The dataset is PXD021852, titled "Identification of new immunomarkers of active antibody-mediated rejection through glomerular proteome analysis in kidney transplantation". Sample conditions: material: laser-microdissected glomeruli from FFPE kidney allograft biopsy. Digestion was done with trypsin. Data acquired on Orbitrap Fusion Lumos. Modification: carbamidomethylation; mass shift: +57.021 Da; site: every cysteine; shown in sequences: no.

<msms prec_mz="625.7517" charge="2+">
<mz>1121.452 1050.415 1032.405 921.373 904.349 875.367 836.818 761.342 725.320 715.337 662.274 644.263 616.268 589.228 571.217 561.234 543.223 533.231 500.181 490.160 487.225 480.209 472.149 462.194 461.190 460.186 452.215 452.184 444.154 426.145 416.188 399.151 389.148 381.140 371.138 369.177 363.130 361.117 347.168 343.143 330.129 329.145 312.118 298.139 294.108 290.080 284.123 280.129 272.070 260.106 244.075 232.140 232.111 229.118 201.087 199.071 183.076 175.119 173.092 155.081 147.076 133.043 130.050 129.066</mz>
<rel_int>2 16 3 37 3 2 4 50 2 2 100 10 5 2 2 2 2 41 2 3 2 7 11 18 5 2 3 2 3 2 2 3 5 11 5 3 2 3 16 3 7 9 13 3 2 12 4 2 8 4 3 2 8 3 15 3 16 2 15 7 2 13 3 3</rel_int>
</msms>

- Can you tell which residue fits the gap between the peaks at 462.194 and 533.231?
  Observed 71.037, residue mass 71.037, matched to alanine (A).

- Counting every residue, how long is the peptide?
  11 residues.

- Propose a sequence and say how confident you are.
  EAECVEADS[+27.9949]GR
Certainty: 90%

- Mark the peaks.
  662.274	y6
761.342	y7
533.231	y5
921.373	y8
462.194	y4
183.076	b2-H2O
1050.415	y9
347.168	y3
201.087	b2
173.092	a2
312.118	b3-H2O
133.043	imm(C(cam))
290.080	int. EC
472.149	b4-H2O
644.263	y6-H2O
272.070	int. EC-H2O
232.111	int. CV-CO
330.129	b3
371.138	int. ECV-H2O
461.190	y8^2+
389.148	int. ECV
260.106	int. CV
490.160	b4
1032.405	y9-H2O
229.118	int. VE
361.117	int. AEC
175.119	y1
571.217	b5-H2O
561.234	y10^2+
232.140	y2
589.228	b5
452.184	y8-H2O^2+
460.186	int. AECV
1121.452	y10